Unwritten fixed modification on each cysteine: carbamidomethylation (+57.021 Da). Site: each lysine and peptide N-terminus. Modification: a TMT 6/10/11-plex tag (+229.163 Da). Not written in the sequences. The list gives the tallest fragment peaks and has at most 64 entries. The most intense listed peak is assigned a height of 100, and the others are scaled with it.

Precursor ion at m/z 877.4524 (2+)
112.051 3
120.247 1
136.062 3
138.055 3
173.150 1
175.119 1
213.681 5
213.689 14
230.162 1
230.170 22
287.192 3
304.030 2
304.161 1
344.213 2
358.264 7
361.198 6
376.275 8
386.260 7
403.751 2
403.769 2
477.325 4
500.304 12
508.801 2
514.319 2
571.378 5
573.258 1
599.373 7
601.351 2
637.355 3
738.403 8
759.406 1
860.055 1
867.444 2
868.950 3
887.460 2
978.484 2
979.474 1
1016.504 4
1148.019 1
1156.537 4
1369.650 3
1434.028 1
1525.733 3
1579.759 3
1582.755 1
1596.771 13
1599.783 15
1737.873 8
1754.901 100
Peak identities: {"230.170": "whole tag", "287.192": "b1", "358.264": "a2", "376.275": "y1", "386.260": "b2", "477.325": "y2", "500.304": "b3", "571.378": "a4", "599.373": "b4", "637.355": "y3", "738.403": "y4", "759.406": "b5", "867.444": "y5", "887.460": "b6", "978.484": "y6-NH3", "1016.504": "b7"}
Possible sequences:
- GVNVCQETCTK, probability 0.99
Modified residues: only the fixed ones; Backbone bonds with an ion: 10 of 10; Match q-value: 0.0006; Protein match: Plasma kallikrein (KLKB1, P03952); Location: 314-324; Order not shown by the fragments: none

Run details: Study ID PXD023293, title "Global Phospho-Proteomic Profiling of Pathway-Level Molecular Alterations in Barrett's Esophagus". This one is from Homo sapiens. Conditions of this sample: material: esophageal biopsy; multiplexed: Barrett's esophagus, paired adjacent normal and non-Barrett's control biopsies. Proteolysis: trypsin. Which instrument? Q Exactive HF-X. Peaks come from MaxQuant's processed lists, in which most multiply charged fragments are given as 1+.